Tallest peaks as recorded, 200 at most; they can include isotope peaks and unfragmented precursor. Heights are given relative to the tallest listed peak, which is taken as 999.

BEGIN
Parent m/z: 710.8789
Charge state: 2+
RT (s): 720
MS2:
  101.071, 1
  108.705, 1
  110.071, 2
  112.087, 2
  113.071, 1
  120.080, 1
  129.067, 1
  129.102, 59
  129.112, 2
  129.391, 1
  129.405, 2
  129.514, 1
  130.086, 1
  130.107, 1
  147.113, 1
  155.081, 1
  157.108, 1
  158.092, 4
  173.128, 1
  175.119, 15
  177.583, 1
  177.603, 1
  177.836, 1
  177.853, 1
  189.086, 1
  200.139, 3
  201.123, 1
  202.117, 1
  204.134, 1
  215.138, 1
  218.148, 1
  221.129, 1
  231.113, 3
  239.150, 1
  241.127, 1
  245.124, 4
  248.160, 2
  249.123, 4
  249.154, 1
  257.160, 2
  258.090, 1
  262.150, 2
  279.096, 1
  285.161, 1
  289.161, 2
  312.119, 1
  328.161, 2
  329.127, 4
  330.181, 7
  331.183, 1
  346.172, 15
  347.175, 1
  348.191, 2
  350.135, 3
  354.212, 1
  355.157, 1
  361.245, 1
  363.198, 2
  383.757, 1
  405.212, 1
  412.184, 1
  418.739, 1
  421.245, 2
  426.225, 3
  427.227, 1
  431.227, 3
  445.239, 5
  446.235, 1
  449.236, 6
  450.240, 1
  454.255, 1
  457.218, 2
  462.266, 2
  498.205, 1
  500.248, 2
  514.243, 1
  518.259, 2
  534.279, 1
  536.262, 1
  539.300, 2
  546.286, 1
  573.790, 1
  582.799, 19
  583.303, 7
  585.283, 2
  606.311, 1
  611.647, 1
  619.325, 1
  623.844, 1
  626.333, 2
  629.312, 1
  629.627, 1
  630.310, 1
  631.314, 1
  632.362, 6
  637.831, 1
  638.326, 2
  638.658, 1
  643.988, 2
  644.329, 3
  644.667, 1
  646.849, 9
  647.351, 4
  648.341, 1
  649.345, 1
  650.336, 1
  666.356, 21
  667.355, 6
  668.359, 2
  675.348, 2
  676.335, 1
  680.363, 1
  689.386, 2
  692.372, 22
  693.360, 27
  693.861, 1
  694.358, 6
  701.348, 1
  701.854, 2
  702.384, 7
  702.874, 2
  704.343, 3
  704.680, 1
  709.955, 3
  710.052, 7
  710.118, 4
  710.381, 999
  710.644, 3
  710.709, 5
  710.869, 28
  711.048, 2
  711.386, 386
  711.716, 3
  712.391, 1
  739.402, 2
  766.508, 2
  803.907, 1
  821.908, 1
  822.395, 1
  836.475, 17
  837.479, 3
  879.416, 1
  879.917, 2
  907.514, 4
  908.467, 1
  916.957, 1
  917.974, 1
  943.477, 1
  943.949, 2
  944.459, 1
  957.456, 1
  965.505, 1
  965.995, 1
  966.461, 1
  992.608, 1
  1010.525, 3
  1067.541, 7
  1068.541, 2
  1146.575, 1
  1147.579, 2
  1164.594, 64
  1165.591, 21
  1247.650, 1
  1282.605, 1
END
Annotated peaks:
- 1164.594: y12
- 1165.591: y12 13C
- 582.799: y12++
- 836.475: y8
- 175.119: y1
- 646.849: y13++
- 1067.541: y11
- 583.303: y12++ 13C
- 329.127: internal PGCA
- 907.514: y9
- 647.351: y13++ 13C
- 158.092: y1-NH3
- 837.479: y8 13C
- 426.225: y4
- 1010.525: y10
- 289.161: y3
- 1147.579: y12-NH3
- 626.333: y6
- 257.160: b3
- 585.283: b7
- 1068.541: y11 13C
- 112.087: R-NH3 immonium
- 110.071: H immonium
- 638.326: y13-NH3++
- 129.112: R immonium
- 539.300: y5
- 573.790: y12-H2O++
- 239.150: b3-H2O
- 1146.575: y12-H2O
- 354.212: b4
- 101.071: a2
- 258.090: internal PGC
- 418.739: y8++
- 454.255: y9++
- 534.279: y11++
- 427.227: y4 13C
- 157.108: y1-H2O
- 129.067: b2
- 637.831: y13-H2O++
- 514.243: b6
Peptide matches:
1. GAKPGCAPLSIHGGR (prob. 0.99)
Formula: C60H101N21O17S | Mass error: +1.9 ppm | Share of listed intensity explained: 11% | Bonds covered: 11 of 14 | Source protein: 3-phosphoshikimate 1-carboxyvinyltransferase (aroA, B2UN97) | Residues: 147-161 | Species: Akkermansia muciniphila | Precursor neutral mass: 1419.743 Da

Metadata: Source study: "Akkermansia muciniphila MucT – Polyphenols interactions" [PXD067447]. Sample: Akkermansia muciniphila ATCC BAA-835. Conditions of this sample: strain: MucT (ATCC BAA-835); material: cells; medium: basal medium; treatment: vehicle control; time: 21 h. Protease used: trypsin. Acquired on Orbitrap Exploris 480 with HCD.